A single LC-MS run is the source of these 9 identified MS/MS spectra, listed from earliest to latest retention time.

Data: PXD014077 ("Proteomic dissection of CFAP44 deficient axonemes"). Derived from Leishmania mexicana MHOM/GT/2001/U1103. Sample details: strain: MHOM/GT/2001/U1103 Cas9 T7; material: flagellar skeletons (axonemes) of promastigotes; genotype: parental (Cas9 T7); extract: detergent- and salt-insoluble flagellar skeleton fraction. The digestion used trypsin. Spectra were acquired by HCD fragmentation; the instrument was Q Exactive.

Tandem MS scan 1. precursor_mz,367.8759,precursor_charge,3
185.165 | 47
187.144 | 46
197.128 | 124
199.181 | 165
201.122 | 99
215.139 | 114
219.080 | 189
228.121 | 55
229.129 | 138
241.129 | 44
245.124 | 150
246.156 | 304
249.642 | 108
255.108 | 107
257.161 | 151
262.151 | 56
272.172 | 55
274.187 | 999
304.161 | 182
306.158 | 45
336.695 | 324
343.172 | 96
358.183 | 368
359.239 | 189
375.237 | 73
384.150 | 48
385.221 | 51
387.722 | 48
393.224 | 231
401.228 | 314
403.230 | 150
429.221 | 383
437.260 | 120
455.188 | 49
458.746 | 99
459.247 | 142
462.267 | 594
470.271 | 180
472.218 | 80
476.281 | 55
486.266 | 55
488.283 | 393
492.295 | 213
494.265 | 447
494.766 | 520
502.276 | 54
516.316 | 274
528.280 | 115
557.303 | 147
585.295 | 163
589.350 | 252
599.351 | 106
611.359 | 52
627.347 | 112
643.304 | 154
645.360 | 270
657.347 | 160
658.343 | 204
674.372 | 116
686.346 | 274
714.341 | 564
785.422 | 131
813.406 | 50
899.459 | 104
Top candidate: LADRELEVR isolated at M+1 99%
PTMs: none | Elemental formula: C46H81N15O16 | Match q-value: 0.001 | Protein match: Trypanin-like protein (LMXM_34_1810, E9B658) | Taxon: Leishmania mexicana
What each peak is:
274.187,y2+
403.230,y3+
516.316,y4+
645.360,y5+
401.228,y6++
458.746,y7++
494.265,y8++
585.295,b5+
257.161,y2-NH3+
385.221,y3-H2O+
627.347,y5-H2O+
899.459,y7-NH3+
557.303,a5+
343.172,int. ADR
472.218,int. ADRE
528.280,int. RELE
459.247,y7++ 13C
494.766,y8++ 13C

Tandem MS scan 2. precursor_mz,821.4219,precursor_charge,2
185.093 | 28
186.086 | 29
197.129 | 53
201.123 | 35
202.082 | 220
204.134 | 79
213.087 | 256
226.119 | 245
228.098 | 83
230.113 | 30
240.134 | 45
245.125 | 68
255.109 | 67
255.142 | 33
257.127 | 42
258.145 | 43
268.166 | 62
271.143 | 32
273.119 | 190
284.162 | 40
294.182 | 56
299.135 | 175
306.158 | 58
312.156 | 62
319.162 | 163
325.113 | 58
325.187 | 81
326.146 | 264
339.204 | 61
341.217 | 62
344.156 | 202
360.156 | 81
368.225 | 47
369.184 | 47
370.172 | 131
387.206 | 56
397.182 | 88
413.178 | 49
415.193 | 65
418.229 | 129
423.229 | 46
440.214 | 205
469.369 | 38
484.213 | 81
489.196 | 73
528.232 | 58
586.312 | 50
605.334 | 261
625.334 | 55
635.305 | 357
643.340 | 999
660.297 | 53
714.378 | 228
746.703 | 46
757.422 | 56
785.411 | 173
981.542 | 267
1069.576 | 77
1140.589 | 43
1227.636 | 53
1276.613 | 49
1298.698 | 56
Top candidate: SGGAAASASPVAAPQVDGK isolated at M+1 99%
PTMs: none | Elemental formula: C68H113N21O26 | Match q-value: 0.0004 | Protein match: Trypanin-like protein (LMXM_34_1810, E9B658) | Taxon: Leishmania mexicana
What each peak is:
204.134,y2+
319.162,y3+
418.229,y4+
643.340,y6+
714.378,y7+
785.411,y8+
981.542,y10+
202.082,b3+
273.119,b4+
344.156,b5+
415.193,b6+
660.297,b9+
625.334,y6-H2O+
255.109,b4-H2O+
326.146,b5-H2O+
397.182,b6-H2O+
484.213,b7-H2O+
245.125,a4+
185.093,int. SP
186.086,int. GGA
197.129,int. PV
226.119,int. PQ
230.113,int. AAS
240.134,int. AAP
268.166,int. PVA
284.162,int. SPV
325.187,int. PQV
339.204,int. PVAA
440.214,int. PQVD

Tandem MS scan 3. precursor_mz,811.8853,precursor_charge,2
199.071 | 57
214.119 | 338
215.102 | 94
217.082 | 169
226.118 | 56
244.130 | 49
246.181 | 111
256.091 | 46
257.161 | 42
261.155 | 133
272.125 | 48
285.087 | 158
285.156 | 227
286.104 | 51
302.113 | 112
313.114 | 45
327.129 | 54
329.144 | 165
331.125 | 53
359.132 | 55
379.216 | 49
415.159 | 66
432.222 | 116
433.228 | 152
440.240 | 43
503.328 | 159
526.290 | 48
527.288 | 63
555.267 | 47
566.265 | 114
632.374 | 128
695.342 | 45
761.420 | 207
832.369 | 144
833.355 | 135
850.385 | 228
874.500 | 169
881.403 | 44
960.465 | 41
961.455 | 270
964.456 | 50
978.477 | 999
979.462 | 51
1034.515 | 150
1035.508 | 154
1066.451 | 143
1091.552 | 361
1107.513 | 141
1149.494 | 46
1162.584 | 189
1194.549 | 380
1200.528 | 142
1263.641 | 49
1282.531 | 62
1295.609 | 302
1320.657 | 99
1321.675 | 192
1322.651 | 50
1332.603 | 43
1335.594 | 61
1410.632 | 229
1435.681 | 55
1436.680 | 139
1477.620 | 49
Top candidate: WDGTAGC(+57.02)IEESRLK isolated at M+1 99%
PTMs: carbamidomethylation on C7 | Elemental formula: C68H108N20O24S | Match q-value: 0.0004 | Protein match: Dynein heavy chain (LMXM_13_1650, E9API9) | Taxon: Leishmania mexicana
What each peak is:
503.328,y4+
632.374,y5+
761.420,y6+
874.500,y7+
1034.515,y8+
1091.552,y9+
1162.584,y10+
1263.641,y11+
1320.657,y12+
1435.681,y13+
302.113,b2+
359.132,b3+
1436.680,y13+ 13C

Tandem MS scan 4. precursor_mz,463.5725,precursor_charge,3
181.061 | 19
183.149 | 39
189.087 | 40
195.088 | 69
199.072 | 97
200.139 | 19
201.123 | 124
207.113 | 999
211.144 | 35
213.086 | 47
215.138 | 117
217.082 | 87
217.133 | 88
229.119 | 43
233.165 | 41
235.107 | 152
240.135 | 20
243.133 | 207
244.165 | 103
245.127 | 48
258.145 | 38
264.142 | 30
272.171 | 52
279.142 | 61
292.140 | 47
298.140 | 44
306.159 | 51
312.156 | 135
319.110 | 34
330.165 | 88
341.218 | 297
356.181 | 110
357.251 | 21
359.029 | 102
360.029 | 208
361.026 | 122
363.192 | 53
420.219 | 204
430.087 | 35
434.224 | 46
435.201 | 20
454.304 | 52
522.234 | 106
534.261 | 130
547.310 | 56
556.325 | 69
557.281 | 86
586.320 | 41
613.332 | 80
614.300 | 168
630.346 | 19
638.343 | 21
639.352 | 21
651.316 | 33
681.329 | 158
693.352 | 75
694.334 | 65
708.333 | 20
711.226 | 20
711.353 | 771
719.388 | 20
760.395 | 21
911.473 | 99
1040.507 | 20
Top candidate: SFIESLPGHGTSR isolated at M+1 99%
PTMs: none | Elemental formula: C60H94N18O20 | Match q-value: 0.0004 | Protein match: Alpha N-terminal protein methyltransferase 1 (LMXM_29_0810, E9B0L0) | Taxon: Leishmania mexicana
What each peak is:
420.219,y4+
557.281,y5+
279.142,y5++
614.300,y6+
711.353,y7+
356.181,y7++
911.473,y9+
1040.507,y10+
434.224,y12+++
235.107,b2+
245.127,y2-NH3+
694.334,y7-NH3+
207.113,a2+
183.149,int. LP-CO
189.087,int. TS
195.088,int. GH
199.072,int. ES-H2O
201.123,int. SL
211.144,int. LP
215.138,int. IE-CO
217.082,int. ES
243.133,int. IE
292.140,int. PGH
312.156,int. IES-H2O
330.165,int. IES

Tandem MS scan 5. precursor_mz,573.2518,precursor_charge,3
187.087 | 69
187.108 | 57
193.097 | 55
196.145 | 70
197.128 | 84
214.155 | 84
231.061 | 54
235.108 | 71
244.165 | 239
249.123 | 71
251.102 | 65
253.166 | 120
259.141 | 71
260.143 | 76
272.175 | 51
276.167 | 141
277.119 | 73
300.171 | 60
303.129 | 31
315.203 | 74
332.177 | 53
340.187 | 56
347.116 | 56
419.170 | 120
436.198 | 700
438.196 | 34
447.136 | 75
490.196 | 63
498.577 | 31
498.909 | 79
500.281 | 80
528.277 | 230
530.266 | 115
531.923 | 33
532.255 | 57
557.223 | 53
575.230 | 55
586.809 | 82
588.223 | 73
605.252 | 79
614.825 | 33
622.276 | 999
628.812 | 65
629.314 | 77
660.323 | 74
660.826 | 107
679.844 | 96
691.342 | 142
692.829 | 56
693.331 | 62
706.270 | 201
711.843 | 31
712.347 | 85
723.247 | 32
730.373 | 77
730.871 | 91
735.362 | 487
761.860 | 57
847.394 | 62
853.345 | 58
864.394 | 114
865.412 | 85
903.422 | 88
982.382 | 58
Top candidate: MKDDTDFELWC(+57.02)TR isolated at M+1 99%
PTMs: carbamidomethylation on C11 | Elemental formula: C73H109N19O25S2 | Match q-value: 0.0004 | Protein match: EF-hand domain-containing protein (LMXM_06_0220, E9AKQ0) | Taxon: Leishmania mexicana
What each peak is:
276.167,y2+
436.198,y3+
622.276,y4+
735.362,y5+
260.143,b2+
490.196,b4+
706.270,b6+
853.345,b7+
982.382,b8+
259.141,y2-NH3+
419.170,y3-NH3+
605.252,y4-NH3+
303.129,y4-NH3++
231.061,int. DD
249.123,int. FE-CO
272.175,int. LW-CO
277.119,int. FE
300.171,int. LW
347.116,int. WC(+57.02)
447.136,int. DDTD

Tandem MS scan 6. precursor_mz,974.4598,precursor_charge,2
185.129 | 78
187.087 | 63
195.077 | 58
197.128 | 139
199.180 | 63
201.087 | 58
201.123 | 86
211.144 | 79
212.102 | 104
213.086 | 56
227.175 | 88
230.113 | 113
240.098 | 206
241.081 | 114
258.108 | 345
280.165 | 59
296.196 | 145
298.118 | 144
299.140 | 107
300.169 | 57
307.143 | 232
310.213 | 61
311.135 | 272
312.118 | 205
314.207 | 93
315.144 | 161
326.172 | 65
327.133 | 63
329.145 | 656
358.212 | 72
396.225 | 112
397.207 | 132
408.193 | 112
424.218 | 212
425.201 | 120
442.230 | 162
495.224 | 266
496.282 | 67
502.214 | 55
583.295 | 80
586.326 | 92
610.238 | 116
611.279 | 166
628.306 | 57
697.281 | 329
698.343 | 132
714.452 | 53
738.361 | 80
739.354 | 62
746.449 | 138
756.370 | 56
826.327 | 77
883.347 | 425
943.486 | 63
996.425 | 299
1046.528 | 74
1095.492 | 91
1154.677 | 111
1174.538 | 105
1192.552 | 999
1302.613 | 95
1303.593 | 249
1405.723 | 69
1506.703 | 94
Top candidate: QEALWQPVLGESDSTC(+57.02)K 99%
PTMs: carbamidomethylation on C16 | Elemental formula: C83H130N22O30S | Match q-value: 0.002 | Protein match: Paraflagellar rod component (LMXM_36_4780, E9ATR2) | Taxon: Leishmania mexicana
What each peak is:
307.143,y2+
408.193,y3+
495.224,y4+
697.281,y6+
826.327,y7+
883.347,y8+
996.425,y9+
1095.492,y10+
1192.552,y11+
1506.703,y13+
258.108,b2+
329.145,b3+
442.230,b4+
628.306,b5+
756.370,b6+
1174.538,y11-H2O+
1302.613,y12-H2O+
1303.593,y12-NH3+
240.098,b2-H2O+
241.081,b2-NH3+
311.135,b3-H2O+
312.118,b3-NH3+
424.218,b4-H2O+
425.201,b4-NH3+
611.279,b5-NH3+
738.361,b6-H2O+
230.113,a2+
185.129,int. AL
197.128,int. PV
201.087,int. EA
300.169,int. LW
310.213,int. PVL
315.144,int. WQ

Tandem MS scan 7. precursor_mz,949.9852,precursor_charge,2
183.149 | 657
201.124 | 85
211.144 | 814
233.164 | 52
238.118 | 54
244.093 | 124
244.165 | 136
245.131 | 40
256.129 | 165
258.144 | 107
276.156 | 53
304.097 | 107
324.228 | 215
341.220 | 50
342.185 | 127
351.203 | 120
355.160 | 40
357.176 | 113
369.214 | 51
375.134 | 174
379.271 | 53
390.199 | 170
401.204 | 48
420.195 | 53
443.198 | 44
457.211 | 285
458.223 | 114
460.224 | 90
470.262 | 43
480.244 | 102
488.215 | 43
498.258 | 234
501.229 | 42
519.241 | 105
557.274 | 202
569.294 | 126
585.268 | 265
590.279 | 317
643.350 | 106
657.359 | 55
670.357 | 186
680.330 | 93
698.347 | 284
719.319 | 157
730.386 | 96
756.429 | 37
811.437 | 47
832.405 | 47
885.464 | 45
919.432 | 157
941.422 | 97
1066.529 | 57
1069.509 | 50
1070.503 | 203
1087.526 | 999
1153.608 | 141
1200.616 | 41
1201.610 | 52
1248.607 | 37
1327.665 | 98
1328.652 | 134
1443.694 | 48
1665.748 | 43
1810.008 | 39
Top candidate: LPIMDGAIPASLEAENEK isolated at M+1 99%
PTMs: none | Elemental formula: C82H136N20O29S | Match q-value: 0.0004 | Protein match: Uncharacterized protein (LMXM_07_0570, E9AL69) | Taxon: Leishmania mexicana
What each peak is:
276.156,y2+
390.199,y3+
519.241,y4+
590.279,y5+
719.319,y6+
832.405,y7+
919.432,y8+
1087.526,y10+
1200.616,y11+
1443.694,y14+
211.144,b2+
324.228,b3+
698.347,b7+
811.437,b8+
258.144,y2-H2O+
501.229,y4-H2O+
1069.509,y10-H2O+
1070.503,y10-NH3+
183.149,a2+
670.357,a7+
201.124,int. SL
238.118,int. PAS-H2O
244.093,int. EN
245.131,int. IM
256.129,int. PAS
304.097,int. MDG
342.185,int. PIM
357.176,int. DGAI
369.214,int. IPAS
375.134,int. MDGA
401.204,int. ASLE
457.211,int. PIMD
498.258,int. PASLE
569.294,int. PASLEA
585.268,int. PIMDGA
1201.610,y11+ 13C

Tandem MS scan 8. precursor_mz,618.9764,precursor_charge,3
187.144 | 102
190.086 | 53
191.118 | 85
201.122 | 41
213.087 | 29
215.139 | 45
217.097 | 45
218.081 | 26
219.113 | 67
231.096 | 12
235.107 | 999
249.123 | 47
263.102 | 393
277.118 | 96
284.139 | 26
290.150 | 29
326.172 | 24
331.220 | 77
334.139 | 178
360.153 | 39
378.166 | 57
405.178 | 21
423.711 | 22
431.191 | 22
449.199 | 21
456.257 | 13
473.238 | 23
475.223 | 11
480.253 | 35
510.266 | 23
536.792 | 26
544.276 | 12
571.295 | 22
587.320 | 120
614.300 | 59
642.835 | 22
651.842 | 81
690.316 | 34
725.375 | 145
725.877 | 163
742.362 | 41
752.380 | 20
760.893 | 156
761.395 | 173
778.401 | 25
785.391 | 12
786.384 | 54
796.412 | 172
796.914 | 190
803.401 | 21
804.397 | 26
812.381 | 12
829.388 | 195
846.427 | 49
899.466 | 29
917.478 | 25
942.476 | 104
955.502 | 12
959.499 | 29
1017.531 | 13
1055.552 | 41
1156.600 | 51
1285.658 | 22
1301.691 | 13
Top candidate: DFAAFETLLSQGNERR isolated at M+1 99%
PTMs: none | Elemental formula: C80H124N24O27 | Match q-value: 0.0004 | Protein match: MORN repeat-containing protein 3 (LMXM_31_0420, E9B2G3) | Taxon: Leishmania mexicana
What each peak is:
331.220,y2+
423.711,y7++
959.499,y8+
480.253,y8++
536.792,y9++
587.320,y10++
651.842,y11++
725.375,y12++
760.893,y13++
796.412,y14++
263.102,b2+
334.139,b3+
405.178,b4+
614.300,y5-NH3+
742.362,y6-NH3+
829.388,y7-NH3+
942.476,y8-NH3+
1055.552,y9-NH3+
1156.600,y10-NH3+
1285.658,y11-NH3+
642.835,y11-H2O++
752.380,y13-NH3++
235.107,a2+
187.144,int. TL-CO
191.118,int. FA-CO
201.122,int. LS
213.087,int. ET-H2O
215.139,int. TL
219.113,int. FA
231.096,int. ET
249.123,int. FE-CO
277.118,int. FE
290.150,int. FAA
360.153,int. FET-H2O
378.166,int. FET
449.199,int. AFET
725.877,y12++ 13C
761.395,y13++ 13C
796.914,y14++ 13C

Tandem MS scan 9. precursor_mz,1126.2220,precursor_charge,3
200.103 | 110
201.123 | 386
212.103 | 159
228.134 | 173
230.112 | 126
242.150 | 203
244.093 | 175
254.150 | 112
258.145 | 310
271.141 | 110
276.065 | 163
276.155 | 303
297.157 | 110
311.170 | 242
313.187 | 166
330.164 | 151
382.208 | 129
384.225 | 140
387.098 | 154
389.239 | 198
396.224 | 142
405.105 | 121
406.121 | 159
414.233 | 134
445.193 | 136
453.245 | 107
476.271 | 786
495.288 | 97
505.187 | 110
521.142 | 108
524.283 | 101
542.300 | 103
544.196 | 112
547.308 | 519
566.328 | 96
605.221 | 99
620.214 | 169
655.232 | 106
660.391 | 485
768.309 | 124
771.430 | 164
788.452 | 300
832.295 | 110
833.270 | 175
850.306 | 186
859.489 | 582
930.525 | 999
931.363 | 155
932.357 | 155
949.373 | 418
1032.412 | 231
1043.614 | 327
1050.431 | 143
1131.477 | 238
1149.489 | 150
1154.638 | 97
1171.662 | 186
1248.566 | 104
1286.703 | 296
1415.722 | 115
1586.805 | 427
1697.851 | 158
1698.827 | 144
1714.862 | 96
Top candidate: SLEDC(+57.02)MNVTVVQTALQGNEDQIAAQLASIEK isolated at M+1 98%
PTMs: carbamidomethylation on C5 | Elemental formula: C140H235N39O53S2 | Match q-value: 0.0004 | Protein match: Paraflagellar rod protein 2C (LMXM_16_1430, E9AQV6) | Taxon: Leishmania mexicana
What each peak is:
276.155,y2+
389.239,y3+
476.271,y4+
547.308,y5+
660.391,y6+
788.452,y7+
859.489,y8+
930.525,y9+
1043.614,y10+
1171.662,y11+
1286.703,y12+
1415.722,y13+
1586.805,y15+
1714.862,y16+
201.123,b2+
330.164,b3+
445.193,b4+
605.221,b5+
850.306,b7+
949.373,b8+
1050.431,b9+
1149.489,b10+
1248.566,b11+
258.145,y2-H2O+
771.430,y7-NH3+
1154.638,y11-NH3+
1697.851,y16-NH3+
832.295,b7-H2O+
833.270,b7-NH3+
931.363,b8-H2O+
932.357,b8-NH3+
1032.412,b9-H2O+
1131.477,b10-H2O+
200.103,int. AQ
212.103,int. QT-H2O
228.134,int. VQ
230.112,int. QT
242.150,int. LQ
244.093,int. NE
271.141,int. AAQ
276.065,int. DC(+57.02)
313.187,int. ALQ
384.225,int. QIAA
387.098,int. EDC(+57.02)-H2O
405.105,int. EDC(+57.02)
406.121,int. C(+57.02)MN
414.233,int. NVTV
505.187,int. C(+57.02)MNV